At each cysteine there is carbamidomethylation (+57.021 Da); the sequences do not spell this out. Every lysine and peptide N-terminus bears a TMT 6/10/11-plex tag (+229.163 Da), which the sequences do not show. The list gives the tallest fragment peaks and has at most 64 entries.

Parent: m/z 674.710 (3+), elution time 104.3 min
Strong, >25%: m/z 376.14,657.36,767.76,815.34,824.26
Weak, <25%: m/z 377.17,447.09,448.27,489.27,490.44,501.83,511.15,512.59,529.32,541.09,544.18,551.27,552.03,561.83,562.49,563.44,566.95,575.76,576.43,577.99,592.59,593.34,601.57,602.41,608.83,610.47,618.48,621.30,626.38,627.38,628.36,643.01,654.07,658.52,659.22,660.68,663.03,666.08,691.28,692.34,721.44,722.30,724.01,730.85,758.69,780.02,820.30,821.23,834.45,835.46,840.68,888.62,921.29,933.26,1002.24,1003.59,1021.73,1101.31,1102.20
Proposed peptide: LGNLPYDVTEDSIK
Posterior probability: 99%
Molecular formula: C85[13C]8H150N18[15N]2O29
Calculated mass: 2021.1087 Da
Intensity explained: 41%
Protein: Eukaryotic translation initiation factor 4B (Eif4b, Q8BGD9)
Position in protein: 100-113
Neutral mass: 2021.108 Da
Cleavage: one end was not made by the enzyme
Identified fragments: 376.14 -> y1; 377.17 -> y1+i; 489.27 -> y2; 490.44 -> y2+i; 511.15 -> y7^2; 576.43 -> y3; 601.57 -> b9^2; 627.38 -> b4; 628.36 -> b4+i; 657.36 -> b10-H2O^2; 666.08 -> b10^2; 691.28 -> y4; 692.34 -> y4+i; 767.76 -> b12^2; 820.30 -> y5; 824.26 -> b13^2; 921.29 -> y6

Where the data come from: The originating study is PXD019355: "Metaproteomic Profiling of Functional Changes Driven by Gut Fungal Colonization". The sample was obtained from Mus musculus. Sample details: material: jejunal tissue. Digest: trypsin. Fragmentation by CID; spectra measured on Orbitrap Fusion Lumos. MS2 resolution: low (0.5 m/z tolerance).